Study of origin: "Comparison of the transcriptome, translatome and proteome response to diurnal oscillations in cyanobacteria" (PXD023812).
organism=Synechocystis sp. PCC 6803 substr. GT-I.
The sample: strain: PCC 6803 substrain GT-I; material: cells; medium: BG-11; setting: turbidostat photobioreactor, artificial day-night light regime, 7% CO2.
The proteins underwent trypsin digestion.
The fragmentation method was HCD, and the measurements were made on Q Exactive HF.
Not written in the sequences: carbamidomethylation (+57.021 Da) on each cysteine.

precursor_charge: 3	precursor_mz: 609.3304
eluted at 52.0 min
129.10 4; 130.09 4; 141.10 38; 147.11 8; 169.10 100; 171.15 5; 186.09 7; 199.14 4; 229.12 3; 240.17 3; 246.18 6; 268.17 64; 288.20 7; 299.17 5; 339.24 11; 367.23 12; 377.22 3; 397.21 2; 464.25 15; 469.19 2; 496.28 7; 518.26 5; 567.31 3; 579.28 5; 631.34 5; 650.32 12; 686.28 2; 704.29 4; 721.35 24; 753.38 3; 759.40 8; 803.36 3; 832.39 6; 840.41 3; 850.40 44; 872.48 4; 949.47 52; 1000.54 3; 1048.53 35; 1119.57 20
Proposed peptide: ANLLSQAQQIQLDDLR
Conf.: good, 90%
Calculated mass: 1824.9694 Da; Precursor error: -0.0 ppm; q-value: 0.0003; Source protein: Methylthioribose-1-phosphate isomerase (mtnA, P74497); Stretches of unproven order: A1-N2, L4-Q8, L15-R16
Ions assigned: 186.09 b_2, 288.20 y_2, 299.17 b_3, 518.26 y_4, 631.34 y_5, 759.40 y_6, 872.48 y_7, 1000.54 y_8